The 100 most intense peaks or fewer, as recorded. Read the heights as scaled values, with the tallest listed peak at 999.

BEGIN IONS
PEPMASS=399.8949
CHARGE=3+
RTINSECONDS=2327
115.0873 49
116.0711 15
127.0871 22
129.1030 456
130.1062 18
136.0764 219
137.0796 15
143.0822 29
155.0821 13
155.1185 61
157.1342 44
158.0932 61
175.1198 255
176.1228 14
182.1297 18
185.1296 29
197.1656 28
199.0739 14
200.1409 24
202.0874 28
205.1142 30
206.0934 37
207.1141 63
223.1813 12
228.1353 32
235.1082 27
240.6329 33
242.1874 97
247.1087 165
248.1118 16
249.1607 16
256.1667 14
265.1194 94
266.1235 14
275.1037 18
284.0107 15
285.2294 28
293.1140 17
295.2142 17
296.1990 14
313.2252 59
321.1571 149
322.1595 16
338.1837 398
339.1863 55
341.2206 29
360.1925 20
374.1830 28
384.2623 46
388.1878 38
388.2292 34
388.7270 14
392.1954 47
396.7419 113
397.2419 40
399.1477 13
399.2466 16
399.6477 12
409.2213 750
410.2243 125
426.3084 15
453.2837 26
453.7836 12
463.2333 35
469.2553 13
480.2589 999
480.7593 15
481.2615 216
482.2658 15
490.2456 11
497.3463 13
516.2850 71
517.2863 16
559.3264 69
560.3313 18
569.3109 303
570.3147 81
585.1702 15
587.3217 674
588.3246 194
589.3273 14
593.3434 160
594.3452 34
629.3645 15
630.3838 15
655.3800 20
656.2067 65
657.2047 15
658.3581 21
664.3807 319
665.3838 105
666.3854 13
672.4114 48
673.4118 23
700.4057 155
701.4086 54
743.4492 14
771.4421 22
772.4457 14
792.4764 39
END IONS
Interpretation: EYLKALAAYR
Probability correct: 99%
Runners-up: n/a
PTMs: none
Calculated mass: 1196.6554 Da
Explained intensity: 76%
Cleavages seen: 8 of 9
Measured neutral mass: 1196.663 Da
Order not fixed by the main ion series: E1-Y2
Labelled peaks: y1 (175.1198), y2 (338.1837), y3 (409.2213), y3^2 (205.1142), y4 (480.2589), y4^2 (240.6329), y5 (593.3434), y6 (664.3807), y7 (792.4764), y7^2 (396.7419), y8^2 (453.2837), b2 (293.1140), y1-17 (158.0932), y2-17 (321.1571), y3-17 (392.1954), y4-17 (463.2333), y7-17^2 (388.2292), b2-18 (275.1037), b3-18 (388.1878), b4-18 (516.2850), b5-18 (587.3217), b6-18 (700.4057), b7-18 (771.4421), a2 (265.1194), internal AA-28 (115.0873), internal AA (143.0822), internal AL-28 (157.1342), internal AL (185.1296), internal KA (200.1409), internal AY-28 (207.1141), internal AY (235.1082), internal LK (242.1874), internal ALA (256.1667), internal LKA (313.2252), internal KALA (384.2623), internal LKAL (426.3084), immonium Y (136.0764), immonium Y 13C (137.0796), y1 13C (176.1228), a2 13C (266.1235), y2-17 13C (322.1595), y2 13C (339.1863), y7-17^2 13C (388.7270), y7^2 13C (397.2419), y3 13C (410.2243), y8^2 13C (453.7836), y4 13C (481.2615), y4 13C2 (482.2658), b4-18 13C (517.2863), b5-18 13C (588.3246), b5-18 13C2 (589.3273), y5 13C (594.3452), y6 13C (665.3838), y6 13C2 (666.3854), b6-18 13C (701.4086), b7-18 13C (772.4457)

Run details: The sample comes from Homo sapiens. The protease used was trypsin. Spectra were acquired by HCD fragmentation.